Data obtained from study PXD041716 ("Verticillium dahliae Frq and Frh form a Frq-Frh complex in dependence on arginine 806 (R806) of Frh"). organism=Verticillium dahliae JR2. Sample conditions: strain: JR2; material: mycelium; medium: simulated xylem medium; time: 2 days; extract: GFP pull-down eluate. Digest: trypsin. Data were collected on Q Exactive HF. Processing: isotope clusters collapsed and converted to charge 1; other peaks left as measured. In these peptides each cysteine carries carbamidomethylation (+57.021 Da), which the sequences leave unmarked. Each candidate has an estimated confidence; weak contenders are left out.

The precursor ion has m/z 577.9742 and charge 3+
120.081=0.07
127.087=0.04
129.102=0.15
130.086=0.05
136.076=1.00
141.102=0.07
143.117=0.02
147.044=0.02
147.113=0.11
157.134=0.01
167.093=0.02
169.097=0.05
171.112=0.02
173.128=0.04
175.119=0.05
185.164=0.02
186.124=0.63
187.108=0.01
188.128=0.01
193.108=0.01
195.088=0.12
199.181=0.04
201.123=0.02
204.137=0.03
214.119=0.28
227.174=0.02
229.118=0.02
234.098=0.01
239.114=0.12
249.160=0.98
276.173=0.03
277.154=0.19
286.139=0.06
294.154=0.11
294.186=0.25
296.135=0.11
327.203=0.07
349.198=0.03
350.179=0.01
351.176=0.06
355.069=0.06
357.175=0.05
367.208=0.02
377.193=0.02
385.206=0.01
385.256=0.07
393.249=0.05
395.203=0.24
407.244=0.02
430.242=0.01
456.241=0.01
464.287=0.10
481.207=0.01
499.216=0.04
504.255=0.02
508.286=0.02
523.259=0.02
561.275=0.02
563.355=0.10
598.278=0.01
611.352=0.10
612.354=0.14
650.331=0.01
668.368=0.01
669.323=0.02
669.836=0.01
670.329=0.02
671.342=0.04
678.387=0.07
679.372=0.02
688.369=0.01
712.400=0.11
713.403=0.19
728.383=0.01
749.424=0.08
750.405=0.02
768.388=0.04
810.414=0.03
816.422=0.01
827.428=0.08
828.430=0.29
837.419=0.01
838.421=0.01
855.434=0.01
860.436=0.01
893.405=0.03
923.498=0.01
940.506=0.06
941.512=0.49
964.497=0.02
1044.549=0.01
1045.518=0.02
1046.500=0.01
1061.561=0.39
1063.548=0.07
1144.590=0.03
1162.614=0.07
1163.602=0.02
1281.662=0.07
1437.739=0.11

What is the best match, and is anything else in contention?
YIVGHTPSQADVAVFK, probability 99%

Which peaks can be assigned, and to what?
120.081,immonium F
129.102,y1-H2O
130.086,y1-NH3
136.076,immonium Y
143.117,internal VA-CO
147.113,y1
167.093,internal GH-CO
171.112,internal VA
195.088,internal GH
239.114,internal HT
249.160,a2
276.173,y2-H2O
277.154,b2
286.139,internal TPS
294.154,internal VGH
294.186,y2
296.135,internal GHT
357.175,internal ADVA
385.206,internal DVAV
393.249,y3
395.203,internal VGHT
430.242,y8-H2O++
464.287,y4
499.216,internal PSQAD
563.355,y5
598.278,internal PSQADV
650.331,y12++
669.836,y13-H2O++
670.329,b13++
671.342,b6
678.387,y6
728.383,y14++
749.424,y7
750.405,b7-H2O
837.419,b8-H2O
855.434,b8
860.436,y8-NH3
964.497,y9
1044.549,y10-NH3
1061.561,y10
1144.590,y11-H2O
1162.614,y11
1281.662,y12-H2O
1437.739,y14-H2O

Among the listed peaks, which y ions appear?
y1, y2, y3, y4, y5, y6, y7, y9, y10, y11, y12 and y14.

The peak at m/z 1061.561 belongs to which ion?
You are looking at y10 at m/z 1061.561, which corresponds to the last 10 residues (PSQADVAVFK), charge 1+.

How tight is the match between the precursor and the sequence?
Theoretical m/z 577.9737; mass error +0.9 ppm.